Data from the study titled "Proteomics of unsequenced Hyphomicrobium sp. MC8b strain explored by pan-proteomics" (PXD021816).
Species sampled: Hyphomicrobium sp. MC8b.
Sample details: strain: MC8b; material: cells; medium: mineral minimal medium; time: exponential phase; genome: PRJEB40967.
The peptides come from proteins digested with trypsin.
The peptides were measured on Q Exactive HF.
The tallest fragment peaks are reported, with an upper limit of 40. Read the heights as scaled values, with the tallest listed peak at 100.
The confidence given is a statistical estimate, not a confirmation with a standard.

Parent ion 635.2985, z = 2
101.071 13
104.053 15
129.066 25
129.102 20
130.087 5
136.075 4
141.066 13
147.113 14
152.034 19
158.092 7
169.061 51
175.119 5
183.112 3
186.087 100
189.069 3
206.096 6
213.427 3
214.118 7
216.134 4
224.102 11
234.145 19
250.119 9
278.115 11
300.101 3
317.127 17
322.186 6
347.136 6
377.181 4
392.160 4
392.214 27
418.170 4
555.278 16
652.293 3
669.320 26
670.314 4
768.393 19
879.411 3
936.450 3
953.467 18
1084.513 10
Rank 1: GQMGQVNYSASK - 99%
PTMs: none
Calculated monoisotopic mass: 1268.5819 Da
Error: +0.4 ppm
Share of listed intensity explained: 79%
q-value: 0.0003
Precursor neutral mass: 1268.582 Da
Residues the ladder does not order: G1-Q2, G4-Q5, S9-A10
Fragment annotation: b2+ 186.087, b2-NH3+ 169.061, y4+ 392.214, y6+ 669.320, y1-H2O+ 129.102, y7+ 768.393, y2+ 234.145, y9+ 953.467, b3+ 317.127, y5+ 555.278, Imm-M 104.053, y1+ 147.113, Imm-Q 101.071, int(NY) 278.115, y10+ 1084.513, int(NY-CO) 250.119, int(VN) 214.118, a2+ 158.092, y1-NH3+ 130.087, Imm-Y 136.075, y2-H2O+ 216.134, int(VNY) 377.181, y6-NH3+ 652.293, int(MG) 189.069, y9-NH3+ 936.450, b3-NH3+ 300.101